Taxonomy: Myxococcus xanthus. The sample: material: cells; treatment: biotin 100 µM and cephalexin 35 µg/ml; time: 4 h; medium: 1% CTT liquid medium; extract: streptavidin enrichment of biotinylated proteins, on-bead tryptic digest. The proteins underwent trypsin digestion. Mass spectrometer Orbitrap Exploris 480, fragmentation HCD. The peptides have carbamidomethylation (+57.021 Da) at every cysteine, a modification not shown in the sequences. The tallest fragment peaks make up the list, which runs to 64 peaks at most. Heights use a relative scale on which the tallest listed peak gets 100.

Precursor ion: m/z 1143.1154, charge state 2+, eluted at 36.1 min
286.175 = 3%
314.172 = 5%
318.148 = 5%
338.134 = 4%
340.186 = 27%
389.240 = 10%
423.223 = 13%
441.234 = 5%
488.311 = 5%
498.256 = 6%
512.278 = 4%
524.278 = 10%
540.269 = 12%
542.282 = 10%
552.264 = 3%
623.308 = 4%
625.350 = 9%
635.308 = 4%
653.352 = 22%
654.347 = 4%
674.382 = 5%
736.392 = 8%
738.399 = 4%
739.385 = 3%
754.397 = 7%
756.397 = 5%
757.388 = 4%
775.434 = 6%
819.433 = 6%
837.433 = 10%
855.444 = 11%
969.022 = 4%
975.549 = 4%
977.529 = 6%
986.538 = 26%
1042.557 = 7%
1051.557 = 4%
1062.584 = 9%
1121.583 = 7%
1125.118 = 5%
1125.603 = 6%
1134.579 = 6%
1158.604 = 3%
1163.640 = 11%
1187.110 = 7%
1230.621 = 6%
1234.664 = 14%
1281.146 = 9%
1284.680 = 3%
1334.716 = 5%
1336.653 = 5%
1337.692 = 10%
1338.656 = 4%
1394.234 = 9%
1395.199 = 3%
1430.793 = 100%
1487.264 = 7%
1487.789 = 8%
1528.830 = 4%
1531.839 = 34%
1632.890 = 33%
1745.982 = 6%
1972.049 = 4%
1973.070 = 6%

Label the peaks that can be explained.
286.175 (a3); 314.172 (b3); 340.186 (internal-PEL); 389.240 (y3); 441.234 (internal-PELT); 488.311 (y4); 540.269 (b5); 542.282 (internal-PELTT); 653.352 (b6); 674.382 (y5); 736.392 (b7-H2O); 754.397 (b7); 775.434 (y6); 837.433 (b8-H2O); 855.444 (b8); 975.549 (y8); 977.529 (y18-H2O++); 986.538 (y18++); 1042.557 (y19-NH3++); 1051.557 (b10); 1062.584 (y9); 1163.640 (y10); 1234.664 (y11); 1430.793 (y13); 1531.839 (y14); 1632.890 (y15); 1745.982 (y16); 1972.049 (y18)

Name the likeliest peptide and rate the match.
LAEPELTTPVATSSLTWVLEK, 99%